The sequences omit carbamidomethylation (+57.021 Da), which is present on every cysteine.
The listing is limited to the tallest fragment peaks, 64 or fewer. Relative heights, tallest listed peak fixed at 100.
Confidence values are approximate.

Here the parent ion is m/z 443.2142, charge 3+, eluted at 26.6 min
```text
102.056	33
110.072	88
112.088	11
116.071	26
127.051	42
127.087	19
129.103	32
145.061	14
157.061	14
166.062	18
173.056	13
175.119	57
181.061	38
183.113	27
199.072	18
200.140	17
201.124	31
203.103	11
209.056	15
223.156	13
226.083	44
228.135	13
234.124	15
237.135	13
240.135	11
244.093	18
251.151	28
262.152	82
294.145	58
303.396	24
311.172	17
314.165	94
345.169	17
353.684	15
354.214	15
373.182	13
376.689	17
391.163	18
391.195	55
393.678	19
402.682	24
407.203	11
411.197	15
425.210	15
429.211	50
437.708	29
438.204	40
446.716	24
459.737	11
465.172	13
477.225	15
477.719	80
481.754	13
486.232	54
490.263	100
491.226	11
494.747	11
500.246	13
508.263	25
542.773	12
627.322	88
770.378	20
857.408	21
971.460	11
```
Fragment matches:
a1+ 102.056
imm. H 110.072
imm. R-NH3 112.088
y1+ 175.119
internal NI-CO 200.140
b2-H2O+ 226.083
internal NI 228.135
internal HV 237.135
b2+ 244.093
y2+ 262.152
y5++ 314.165
y3-H2O+ 373.182
y6-H2O++ 376.689
y3+ 391.195
y7++ 429.211
y8-H2O++ 477.225
y8-NH3++ 477.719
y8++ 486.232
y4+ 490.263
y9++ 542.773
y5+ 627.322
y6+ 770.378
y7+ 857.408
y8+ 971.460
Peptide call: ENINSE[Methyl]HVESR (prob. 90%)
Calculated monoisotopic mass: 1326.6164 Da | Mass error: +3.3 ppm | Explained intensity: 55% | Cleavages seen: 9 of 10 | Residues the ladder does not order: E1-N2

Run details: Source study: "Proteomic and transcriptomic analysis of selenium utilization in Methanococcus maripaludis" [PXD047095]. Taxonomy: Methanococcus maripaludis. The study asks which genes and proteins of the methanogenic archaeon Methanococcus maripaludis respond to selenium supply. Five replicate cultures grown with selenite (culture 0) were serially passaged eight times in selenium-free medium (cultures 1 to 8), and the proteome and transcriptome of selenium-adequate and selenium-depleted cells were compared. Selenium sources and putative transporter mutants were further tested with a reporter strain. Cleavage enzyme: trypsin. The spectra come from Q Exactive, and fragmentation was by HCD.